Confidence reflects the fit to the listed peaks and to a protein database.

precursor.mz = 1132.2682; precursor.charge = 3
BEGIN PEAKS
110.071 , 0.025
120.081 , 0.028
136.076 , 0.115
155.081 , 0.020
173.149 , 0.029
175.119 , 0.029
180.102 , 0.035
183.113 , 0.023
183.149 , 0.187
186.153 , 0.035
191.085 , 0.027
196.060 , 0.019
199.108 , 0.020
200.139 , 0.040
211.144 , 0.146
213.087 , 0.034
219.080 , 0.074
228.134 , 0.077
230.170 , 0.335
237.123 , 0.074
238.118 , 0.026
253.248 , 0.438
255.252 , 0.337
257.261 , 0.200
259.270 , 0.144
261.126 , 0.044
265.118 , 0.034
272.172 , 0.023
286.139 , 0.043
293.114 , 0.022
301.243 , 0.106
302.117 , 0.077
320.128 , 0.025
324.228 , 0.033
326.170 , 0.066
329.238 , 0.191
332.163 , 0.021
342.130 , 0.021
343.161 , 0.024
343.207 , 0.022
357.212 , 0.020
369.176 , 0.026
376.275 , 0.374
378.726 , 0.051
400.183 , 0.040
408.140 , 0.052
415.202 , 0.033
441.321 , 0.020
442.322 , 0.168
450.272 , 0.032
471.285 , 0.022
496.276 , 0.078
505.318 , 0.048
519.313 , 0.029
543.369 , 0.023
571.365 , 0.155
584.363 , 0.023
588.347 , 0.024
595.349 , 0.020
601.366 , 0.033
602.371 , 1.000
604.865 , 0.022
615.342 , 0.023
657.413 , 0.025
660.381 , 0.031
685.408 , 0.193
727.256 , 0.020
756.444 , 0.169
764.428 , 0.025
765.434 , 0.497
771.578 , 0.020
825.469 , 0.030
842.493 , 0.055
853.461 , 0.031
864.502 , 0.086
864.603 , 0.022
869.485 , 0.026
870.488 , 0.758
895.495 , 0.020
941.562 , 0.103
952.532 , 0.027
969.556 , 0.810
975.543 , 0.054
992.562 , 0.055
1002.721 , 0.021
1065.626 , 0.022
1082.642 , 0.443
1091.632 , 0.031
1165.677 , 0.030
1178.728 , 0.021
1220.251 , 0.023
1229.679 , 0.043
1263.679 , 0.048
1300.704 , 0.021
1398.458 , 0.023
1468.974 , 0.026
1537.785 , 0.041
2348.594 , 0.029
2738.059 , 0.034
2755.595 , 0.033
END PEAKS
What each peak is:
376.275: y1 +K[+229.1629]
505.318: y2 +E
602.371: y3 +P
765.434: y4 +Y
864.502: y5 +V
992.562: y6 +Q
1091.632: y7 +V
1263.679: y9 +GD
329.238: b1 +[+229.1629]-V
442.322: b2 +I
571.365: b3 +E
685.408: b4 +N
756.444: b5 +A
870.488: b6 +N
969.556: b7 +V
1082.642: b8 +I
1229.679: b9 +M[+15.9949]
1300.704: b10 +A
584.363: y3-H2O
975.543: y6-NH3
853.461: b6-NH3
952.532: b7-NH3
1165.677: b9-CH4SO
301.243: a1
543.369: a3
657.413: a4
842.493: a6
941.562: a7
183.149: int(PL-CO)
191.085: int(M[+15.9949]A-CO)
200.139: int(VQ-CO)
211.144: int(PL)
213.087: int(DP)
219.080: int(M[+15.9949]A)
228.134: int(VQ)
237.123: int(TY-CO)
261.126: int(IM[+15.9949])
265.118: int(TY)
286.139: int(LGD)
293.114: int(YE)
302.117: int(M[+15.9949]AT-H2O)
320.128: int(M[+15.9949]AT)
324.228: int(PLL)
326.170: int(DPL)
332.163: int(IM[+15.9949]A)
342.130: int(EDP)
343.161: int(DVQ)
400.183: int(GDVQ)
408.140: int(YED)
496.276: int(PLLGD)
595.349: int(PLLGDV)
136.076: Imm-Y
230.170: tag ion
Proposed peptide: [+229.1629]-VIENANVIM[+15.9949]ATYEDPLLGDVQVYPEK[+229.1629], 0.99
Calculated monoisotopic mass: 3393.7784 Da
Explained intensity: 76%

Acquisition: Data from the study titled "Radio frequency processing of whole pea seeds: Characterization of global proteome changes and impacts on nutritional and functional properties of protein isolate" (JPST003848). The sample comes from Lathyrus oleraceus subsp. oleraceus. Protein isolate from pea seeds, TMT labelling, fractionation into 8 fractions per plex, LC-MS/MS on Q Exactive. The sample was digested using trypsin. Instrument used: Q Exactive.